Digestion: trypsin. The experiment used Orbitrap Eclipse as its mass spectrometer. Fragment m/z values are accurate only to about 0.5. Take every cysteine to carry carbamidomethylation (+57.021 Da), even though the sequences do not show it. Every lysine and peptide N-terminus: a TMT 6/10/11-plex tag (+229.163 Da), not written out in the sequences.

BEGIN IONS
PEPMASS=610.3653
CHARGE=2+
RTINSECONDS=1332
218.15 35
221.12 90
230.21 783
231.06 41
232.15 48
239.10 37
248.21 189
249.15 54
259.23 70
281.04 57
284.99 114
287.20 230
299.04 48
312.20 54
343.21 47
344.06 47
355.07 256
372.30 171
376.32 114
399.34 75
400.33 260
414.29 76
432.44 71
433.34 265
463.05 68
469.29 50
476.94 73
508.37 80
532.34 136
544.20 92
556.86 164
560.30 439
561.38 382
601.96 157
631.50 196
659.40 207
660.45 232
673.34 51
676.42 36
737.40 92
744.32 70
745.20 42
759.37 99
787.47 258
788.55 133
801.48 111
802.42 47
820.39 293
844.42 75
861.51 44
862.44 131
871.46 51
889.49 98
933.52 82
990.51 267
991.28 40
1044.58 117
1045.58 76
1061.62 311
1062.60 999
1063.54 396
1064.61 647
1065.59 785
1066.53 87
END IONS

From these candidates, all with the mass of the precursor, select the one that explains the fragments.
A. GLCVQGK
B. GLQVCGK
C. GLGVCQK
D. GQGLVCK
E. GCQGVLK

Candidate A: GLCVQGK. b and y ions that find a matching peak: 12 for A, 8 for B, 7 for C, 4 for D and 4 for E.

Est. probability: 99%
Assignments: [(259.23, "a1"), (287.20, "b1"), (372.30, "a2"), (376.32, "y1"), (400.33, "b2"), (433.34, "y2"), (532.34, "a3"), (560.30, "b3"), (561.38, "y3"), (659.40, "b4"), (660.45, "y4"), (787.47, "b5"), (788.55, "b5 iso1"), (820.39, "y5"), (844.42, "b6"), (933.52, "y6")]